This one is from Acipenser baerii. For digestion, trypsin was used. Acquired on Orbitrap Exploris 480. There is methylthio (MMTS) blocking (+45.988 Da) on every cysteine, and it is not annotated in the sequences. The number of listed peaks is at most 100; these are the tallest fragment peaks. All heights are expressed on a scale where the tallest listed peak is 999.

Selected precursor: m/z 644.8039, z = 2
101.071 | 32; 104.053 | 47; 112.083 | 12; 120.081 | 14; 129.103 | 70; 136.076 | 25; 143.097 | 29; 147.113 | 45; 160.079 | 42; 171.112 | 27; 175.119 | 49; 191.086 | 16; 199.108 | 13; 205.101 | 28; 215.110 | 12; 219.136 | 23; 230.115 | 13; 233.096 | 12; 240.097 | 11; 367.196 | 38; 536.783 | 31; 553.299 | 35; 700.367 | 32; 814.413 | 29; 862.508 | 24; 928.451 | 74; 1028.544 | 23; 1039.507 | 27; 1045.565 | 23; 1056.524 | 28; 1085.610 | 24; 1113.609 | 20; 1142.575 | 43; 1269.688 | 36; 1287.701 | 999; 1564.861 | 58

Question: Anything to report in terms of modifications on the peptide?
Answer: No, there is none to report.

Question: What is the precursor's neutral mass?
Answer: The m/z less the proton mass (1.00728), all multiplied by 2, is 1287.593 Da.

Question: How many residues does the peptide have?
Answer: 11 residues in total.

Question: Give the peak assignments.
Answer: 147.113 = y1 | 367.196 = y3 | 553.299 = y5 | 700.367 = y6 | 814.413 = y7 | 928.451 = y8 | 1056.524 = y9 | 233.096 = b2 | 129.103 = y1-H2O | 205.101 = a2 | 101.071 = imm Q | 104.053 = imm M | 120.081 = imm F | 136.076 = imm Y

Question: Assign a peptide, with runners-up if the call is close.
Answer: MTQNNFSVGYK
Confidence in the match: 0.99

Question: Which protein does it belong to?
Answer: Non-selective voltage-gated ion channel VDAC2 (EOD39_0694, A0A444UNW3, Acipenser ruthenus), residues 381 to 391; it is shared, with other genes numbering 2.

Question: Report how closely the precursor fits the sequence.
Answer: +1.1 ppm, based on a calculated m/z of 644.8032.

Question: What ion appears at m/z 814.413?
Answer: Assignment for m/z 814.413: y7, i.e. the last 7 residues (NFSVGYK), charge 1+.

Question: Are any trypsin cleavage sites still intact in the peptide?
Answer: No site was missed.